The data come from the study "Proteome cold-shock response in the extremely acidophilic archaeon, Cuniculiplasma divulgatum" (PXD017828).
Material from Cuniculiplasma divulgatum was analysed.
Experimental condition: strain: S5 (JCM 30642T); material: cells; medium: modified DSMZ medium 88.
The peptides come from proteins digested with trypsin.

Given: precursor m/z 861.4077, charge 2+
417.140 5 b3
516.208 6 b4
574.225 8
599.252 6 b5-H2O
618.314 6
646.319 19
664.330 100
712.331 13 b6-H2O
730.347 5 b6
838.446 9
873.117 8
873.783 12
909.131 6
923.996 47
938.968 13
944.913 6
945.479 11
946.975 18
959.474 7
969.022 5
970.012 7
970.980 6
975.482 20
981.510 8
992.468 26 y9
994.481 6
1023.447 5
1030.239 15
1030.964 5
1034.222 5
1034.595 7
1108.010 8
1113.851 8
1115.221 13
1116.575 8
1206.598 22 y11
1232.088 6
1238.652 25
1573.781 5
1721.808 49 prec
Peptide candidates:
* (ac)-MENVTLPDDAVNSFK (uncertain)
Observed mass: 1720.801 Da